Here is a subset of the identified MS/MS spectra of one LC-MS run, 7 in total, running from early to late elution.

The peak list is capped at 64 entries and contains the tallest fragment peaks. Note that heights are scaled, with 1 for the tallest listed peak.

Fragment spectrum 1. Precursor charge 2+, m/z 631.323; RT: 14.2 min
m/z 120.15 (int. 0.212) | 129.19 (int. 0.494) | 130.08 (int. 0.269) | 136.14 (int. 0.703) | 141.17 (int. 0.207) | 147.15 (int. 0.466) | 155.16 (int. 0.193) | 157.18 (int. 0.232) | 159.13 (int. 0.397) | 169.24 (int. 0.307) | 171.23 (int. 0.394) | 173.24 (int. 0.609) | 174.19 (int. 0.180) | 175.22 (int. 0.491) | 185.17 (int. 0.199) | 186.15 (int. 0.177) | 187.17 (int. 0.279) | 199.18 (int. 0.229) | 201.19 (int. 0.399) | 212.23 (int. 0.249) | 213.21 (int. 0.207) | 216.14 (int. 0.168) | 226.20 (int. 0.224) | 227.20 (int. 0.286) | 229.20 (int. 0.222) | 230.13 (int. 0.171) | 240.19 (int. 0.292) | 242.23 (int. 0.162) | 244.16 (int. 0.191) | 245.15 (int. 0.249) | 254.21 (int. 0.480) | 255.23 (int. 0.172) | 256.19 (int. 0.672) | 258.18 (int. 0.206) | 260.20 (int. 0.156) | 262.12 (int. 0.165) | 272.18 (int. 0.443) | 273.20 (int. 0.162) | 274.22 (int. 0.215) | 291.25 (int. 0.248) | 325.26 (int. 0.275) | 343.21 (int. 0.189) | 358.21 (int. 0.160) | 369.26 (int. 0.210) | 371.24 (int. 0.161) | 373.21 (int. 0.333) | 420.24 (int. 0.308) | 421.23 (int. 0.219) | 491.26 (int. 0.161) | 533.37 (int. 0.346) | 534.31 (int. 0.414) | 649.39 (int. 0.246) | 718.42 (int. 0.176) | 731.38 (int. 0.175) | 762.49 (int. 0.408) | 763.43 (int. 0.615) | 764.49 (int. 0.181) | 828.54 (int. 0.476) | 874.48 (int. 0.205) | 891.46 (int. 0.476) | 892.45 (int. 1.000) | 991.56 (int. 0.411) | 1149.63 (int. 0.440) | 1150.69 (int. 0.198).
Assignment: IGTVENDLSASR
Probability: 0.99
Other possibilities: none found
What each peak is: 175.22 y1, 254.21 b3-H2O, 891.46 y8, 272.18 b3, 762.49 y7, 171.23 b2, 533.37 y5, 420.24 y4, 245.15 y2-NH3, 157.18 y1-H2O, 874.48 y8-NH3, 244.16 a3 or y2-H2O, 343.21 a4, 262.12 y2, 371.24 b4

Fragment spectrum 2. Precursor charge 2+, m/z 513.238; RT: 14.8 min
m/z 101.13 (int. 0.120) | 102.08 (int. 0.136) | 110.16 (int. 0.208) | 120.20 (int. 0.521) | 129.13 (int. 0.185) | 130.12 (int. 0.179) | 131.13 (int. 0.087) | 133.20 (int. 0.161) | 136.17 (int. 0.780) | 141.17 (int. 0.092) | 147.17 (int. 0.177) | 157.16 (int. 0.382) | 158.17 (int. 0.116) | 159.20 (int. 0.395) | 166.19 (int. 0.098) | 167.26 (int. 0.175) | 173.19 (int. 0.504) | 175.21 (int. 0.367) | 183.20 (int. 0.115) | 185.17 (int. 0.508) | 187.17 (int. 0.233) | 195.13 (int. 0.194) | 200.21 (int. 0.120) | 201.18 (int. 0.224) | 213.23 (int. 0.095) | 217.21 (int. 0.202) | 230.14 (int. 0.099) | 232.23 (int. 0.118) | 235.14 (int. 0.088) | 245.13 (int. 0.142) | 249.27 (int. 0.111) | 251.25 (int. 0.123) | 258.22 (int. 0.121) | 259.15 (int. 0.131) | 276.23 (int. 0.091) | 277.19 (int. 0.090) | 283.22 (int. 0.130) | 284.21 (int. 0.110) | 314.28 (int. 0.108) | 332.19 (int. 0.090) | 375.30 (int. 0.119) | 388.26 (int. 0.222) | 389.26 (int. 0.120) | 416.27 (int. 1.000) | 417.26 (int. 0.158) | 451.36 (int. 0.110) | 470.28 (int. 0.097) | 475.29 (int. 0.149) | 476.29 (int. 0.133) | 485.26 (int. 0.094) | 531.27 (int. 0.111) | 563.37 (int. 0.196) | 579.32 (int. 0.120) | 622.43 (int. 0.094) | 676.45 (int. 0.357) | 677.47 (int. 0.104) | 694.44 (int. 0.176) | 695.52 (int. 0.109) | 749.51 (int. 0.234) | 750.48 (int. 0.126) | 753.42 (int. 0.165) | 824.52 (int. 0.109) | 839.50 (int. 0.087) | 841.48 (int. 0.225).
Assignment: SPFYDPSGR
Probability: 0.99
Other possibilities: none found
What each peak is: 416.27 y4, 136.17 immonium Y, 120.20 immonium F, 185.17 b2, 157.16 a2, 175.21 y1, 841.48 y7, 694.44 y6, 417.26 y4 isotope, 232.23 y2, 531.27 y5, 314.28 b3-H2O, 332.19 b3

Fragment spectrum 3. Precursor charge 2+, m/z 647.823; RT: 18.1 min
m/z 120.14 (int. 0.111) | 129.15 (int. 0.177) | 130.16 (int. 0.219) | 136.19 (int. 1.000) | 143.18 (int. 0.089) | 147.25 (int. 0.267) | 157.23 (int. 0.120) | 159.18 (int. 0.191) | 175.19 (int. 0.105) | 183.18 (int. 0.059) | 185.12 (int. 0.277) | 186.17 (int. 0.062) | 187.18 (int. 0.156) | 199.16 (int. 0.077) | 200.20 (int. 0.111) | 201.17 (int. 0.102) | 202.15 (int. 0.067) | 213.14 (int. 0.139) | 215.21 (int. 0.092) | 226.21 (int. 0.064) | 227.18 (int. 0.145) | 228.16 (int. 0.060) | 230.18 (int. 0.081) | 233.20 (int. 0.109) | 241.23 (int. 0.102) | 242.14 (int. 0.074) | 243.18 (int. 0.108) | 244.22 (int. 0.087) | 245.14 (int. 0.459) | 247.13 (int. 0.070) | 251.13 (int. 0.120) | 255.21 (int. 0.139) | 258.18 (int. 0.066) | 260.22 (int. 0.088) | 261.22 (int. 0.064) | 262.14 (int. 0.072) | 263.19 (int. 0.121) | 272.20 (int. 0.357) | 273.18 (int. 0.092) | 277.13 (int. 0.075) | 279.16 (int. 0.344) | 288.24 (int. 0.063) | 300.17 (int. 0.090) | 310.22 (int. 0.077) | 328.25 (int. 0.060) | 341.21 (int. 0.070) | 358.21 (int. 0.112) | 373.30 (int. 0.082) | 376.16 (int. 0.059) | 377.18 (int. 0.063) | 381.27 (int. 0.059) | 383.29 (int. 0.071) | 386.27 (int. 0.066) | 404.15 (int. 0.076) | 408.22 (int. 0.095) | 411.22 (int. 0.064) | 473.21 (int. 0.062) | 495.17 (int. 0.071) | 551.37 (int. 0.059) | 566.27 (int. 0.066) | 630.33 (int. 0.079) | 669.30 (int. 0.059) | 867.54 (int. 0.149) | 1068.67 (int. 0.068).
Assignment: WIQTEAANAYK
Probability: 0.99
Other possibilities: none found
What each peak is: 136.19 immonium Y, 272.20 a2, 147.25 y1, 130.16 y1-NH3, 129.15 y1-H2O, 867.54 y8, 300.17 b2, 630.33 a5, 310.22 y2, 495.17 y4, 566.27 y5, 411.22 b3-NH3, 381.27 y3

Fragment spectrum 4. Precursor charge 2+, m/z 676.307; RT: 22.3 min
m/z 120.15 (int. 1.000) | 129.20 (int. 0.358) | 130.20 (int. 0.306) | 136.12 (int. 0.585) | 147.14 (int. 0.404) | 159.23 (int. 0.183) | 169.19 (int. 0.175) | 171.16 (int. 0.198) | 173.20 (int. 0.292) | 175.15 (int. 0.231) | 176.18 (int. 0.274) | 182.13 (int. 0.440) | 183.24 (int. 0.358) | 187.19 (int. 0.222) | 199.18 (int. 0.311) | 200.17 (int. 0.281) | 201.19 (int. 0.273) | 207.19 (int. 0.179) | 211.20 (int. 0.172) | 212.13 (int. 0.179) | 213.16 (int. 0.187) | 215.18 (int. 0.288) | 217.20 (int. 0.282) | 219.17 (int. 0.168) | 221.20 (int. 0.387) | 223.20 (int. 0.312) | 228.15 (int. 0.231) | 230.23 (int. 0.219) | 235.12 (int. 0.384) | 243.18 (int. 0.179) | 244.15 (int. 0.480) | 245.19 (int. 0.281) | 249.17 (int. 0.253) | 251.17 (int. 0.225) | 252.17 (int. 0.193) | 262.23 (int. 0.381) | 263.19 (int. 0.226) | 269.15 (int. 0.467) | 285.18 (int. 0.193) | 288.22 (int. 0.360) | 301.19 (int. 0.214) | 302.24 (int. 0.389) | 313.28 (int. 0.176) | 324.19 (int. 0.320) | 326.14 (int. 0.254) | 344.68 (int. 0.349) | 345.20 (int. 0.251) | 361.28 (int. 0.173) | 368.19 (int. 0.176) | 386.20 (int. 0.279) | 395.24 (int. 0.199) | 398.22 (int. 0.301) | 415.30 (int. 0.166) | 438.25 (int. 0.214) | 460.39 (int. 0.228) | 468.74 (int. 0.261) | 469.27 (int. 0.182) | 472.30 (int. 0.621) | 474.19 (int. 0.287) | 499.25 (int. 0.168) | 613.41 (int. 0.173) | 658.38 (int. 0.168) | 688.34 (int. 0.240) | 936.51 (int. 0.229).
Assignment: FTHLNHADFSY
Probability: 0.99
Other possibilities: none found
What each peak is: 136.12 immonium Y, 269.15 y2, 182.13 y1, 221.20 a2, 386.20 b3, 249.17 b2, 936.51 b8, 251.17 y2-H2O, 368.19 b3-H2O, 613.41 b5, 499.25 b4

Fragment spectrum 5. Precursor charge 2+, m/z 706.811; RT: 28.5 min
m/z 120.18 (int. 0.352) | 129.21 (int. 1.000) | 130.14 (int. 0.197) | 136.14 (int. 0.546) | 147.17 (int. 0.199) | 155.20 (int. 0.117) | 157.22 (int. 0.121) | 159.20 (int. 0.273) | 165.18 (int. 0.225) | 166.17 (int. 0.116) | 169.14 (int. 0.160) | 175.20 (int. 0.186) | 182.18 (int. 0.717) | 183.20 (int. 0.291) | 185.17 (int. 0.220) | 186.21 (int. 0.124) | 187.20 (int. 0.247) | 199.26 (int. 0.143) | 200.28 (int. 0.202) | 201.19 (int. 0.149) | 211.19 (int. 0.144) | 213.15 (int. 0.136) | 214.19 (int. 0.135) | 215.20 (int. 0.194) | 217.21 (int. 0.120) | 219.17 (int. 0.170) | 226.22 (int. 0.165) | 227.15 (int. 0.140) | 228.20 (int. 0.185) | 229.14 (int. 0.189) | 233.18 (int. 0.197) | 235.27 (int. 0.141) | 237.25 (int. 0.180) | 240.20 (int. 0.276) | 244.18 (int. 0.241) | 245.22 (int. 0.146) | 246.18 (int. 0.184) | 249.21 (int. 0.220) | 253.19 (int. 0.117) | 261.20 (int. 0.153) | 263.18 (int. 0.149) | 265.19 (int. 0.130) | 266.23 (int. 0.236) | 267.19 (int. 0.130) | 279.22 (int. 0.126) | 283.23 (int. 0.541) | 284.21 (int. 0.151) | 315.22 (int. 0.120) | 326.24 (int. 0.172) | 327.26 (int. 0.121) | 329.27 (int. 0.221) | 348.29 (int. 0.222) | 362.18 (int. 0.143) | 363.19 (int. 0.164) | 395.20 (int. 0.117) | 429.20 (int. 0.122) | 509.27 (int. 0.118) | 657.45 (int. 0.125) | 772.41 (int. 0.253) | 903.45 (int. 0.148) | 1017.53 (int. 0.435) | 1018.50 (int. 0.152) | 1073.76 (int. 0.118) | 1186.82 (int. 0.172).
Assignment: HKDEFDMNITY
Probability: 0.99
Other possibilities: none found
What each peak is: 182.18 y1, 136.14 immonium Y, 283.23 y2, 1017.53 b8, 120.18 immonium F, 772.41 b6, 266.23 b2, 249.21 b2-NH3, 363.19 b3-H2O, 1018.50 b8 isotope, 903.45 y7 or b7, 265.19 y2-H2O, 657.45 b5

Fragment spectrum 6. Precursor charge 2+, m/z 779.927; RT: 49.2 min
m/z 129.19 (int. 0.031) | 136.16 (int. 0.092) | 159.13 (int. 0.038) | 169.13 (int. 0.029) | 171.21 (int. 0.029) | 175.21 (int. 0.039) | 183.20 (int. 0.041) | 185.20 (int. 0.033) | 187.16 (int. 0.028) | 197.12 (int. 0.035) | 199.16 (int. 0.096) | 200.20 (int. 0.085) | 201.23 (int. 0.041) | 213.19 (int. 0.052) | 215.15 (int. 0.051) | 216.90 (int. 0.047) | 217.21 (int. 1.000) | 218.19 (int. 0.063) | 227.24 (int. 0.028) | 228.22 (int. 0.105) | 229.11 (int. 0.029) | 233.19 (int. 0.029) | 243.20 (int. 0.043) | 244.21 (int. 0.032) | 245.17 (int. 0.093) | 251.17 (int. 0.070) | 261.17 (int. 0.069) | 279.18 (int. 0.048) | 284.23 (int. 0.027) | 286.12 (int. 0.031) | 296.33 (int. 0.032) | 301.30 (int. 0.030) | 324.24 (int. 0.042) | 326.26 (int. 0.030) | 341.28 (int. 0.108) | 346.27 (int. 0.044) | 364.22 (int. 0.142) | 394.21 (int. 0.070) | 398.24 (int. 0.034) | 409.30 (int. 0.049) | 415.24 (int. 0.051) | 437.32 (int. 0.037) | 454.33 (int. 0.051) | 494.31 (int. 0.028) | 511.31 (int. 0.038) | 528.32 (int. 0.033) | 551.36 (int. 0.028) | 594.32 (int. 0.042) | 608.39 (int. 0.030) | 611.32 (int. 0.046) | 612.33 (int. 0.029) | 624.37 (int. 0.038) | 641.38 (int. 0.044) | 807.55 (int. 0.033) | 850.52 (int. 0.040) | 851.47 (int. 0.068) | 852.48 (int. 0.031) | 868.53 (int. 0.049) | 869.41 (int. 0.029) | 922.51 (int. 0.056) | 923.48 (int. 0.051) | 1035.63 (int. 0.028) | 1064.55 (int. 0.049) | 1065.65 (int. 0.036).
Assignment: QVLINGNELTIFPT
Probability: 0.90
Other possibilities: none found
What each peak is: 217.21 y2, 364.22 y3, 341.28 b3, 228.22 b2, 199.16 y2-H2O, 851.47 b8-NH3, 454.33 b4, 1064.55 b10-H2O, 868.53 b8, 346.27 y3-H2O, 324.24 b3-NH3, 850.52 b8-H2O, 437.32 b4-NH3, 852.48 b8-NH3 isotope, 608.39 b6-NH3, 869.41 b8 isotope, 551.36 b5-NH3

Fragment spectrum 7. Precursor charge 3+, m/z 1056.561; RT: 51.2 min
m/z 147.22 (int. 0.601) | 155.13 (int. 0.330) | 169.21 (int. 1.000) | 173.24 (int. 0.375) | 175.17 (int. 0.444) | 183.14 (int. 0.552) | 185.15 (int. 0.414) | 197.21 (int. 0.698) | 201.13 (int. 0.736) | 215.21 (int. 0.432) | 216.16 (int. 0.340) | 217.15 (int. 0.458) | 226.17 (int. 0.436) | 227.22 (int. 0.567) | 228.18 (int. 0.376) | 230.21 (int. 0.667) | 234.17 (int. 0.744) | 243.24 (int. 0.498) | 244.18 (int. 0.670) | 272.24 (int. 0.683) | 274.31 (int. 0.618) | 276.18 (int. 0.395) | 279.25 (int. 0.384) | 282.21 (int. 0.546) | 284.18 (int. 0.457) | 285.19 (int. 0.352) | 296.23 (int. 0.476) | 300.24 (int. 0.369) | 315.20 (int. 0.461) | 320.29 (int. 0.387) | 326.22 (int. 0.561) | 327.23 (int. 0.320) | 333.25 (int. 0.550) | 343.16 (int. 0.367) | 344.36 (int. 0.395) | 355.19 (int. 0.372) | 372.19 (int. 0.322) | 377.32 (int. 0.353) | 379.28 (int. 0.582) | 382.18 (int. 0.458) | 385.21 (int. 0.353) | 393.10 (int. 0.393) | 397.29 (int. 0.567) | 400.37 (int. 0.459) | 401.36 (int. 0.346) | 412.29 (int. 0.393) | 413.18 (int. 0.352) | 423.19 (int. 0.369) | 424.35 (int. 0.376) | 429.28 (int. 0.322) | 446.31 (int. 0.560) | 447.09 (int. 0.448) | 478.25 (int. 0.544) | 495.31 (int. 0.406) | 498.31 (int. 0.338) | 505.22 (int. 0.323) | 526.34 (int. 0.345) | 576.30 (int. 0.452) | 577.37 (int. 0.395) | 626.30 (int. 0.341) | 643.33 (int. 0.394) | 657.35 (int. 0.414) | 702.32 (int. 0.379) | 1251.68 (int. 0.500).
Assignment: IGNPIFSVYDNISPVVTVTQNFDSLLVSK as its M+1 isotope
Probability: 0.90
Other possibilities: none found
What each peak is: 234.17 y2, 147.22 y1, 446.31 y4, 333.25 y3, 1251.68 y11, 382.18 b4, 495.31 b5

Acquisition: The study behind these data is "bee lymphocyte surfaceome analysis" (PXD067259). Sample from Apis mellifera. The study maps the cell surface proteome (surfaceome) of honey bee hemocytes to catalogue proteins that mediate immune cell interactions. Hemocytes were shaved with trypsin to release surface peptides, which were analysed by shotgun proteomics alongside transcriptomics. Conditions of this sample: material: hemocytes; extract: cell-surface tryptic shaving peptides. Protein digestion was performed with trypsin. The measurements used Orbitrap Exploris 240 as the mass spectrometer and HCD for fragmentation. Fragment masses are of low resolution, good to about 0.5 m/z.